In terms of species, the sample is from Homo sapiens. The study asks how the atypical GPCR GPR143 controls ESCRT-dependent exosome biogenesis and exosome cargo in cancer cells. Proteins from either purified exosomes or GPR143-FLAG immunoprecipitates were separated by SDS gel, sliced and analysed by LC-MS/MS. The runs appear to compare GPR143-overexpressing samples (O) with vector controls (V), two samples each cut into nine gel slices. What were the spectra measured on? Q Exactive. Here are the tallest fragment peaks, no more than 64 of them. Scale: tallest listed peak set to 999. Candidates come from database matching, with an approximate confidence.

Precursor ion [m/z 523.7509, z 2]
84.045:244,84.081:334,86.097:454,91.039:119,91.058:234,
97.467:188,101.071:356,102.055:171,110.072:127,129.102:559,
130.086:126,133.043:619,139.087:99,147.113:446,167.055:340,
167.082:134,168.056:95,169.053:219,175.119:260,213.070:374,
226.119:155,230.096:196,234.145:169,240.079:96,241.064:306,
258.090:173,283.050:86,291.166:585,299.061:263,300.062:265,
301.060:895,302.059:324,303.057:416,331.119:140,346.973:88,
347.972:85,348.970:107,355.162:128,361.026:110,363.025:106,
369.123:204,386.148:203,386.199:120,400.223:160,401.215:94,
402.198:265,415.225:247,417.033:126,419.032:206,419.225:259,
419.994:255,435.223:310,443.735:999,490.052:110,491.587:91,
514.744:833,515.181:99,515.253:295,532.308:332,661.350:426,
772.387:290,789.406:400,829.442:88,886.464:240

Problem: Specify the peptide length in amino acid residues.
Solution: It contains 9 residues.

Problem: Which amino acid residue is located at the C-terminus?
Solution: The residue is lysine (K).

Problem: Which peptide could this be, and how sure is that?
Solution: C(+57.02)PQELQGSK
How sure: very strong

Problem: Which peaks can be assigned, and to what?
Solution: 84.045: E-H2O immonium; 84.081: K-NH3 immonium; 86.097: L/I immonium; 101.071: Q immonium; 102.055: E immonium; 129.102: y1-H2O; 130.086: y1-NH3; 133.043: a1; 147.113: y1; 226.119: PQ internal; 230.096: a2; 234.145: y2; 240.079: b2-H2O; 258.090: b2; 291.166: y3; 355.162: PQE internal; 369.123: b3-NH3; 386.148: b3; 386.199: y7-H2O 2+; 401.215: y4-H2O; 402.198: y4-NH3; 419.225: y4; 435.223: y8-NH3 2+; 443.735: y8 2+; 514.744: precursor-H2O 2+; 515.253: precursor-H2O 2+ isotope; 532.308: y5; 661.350: y6; 772.387: y7-NH3; 789.406: y7; 886.464: y8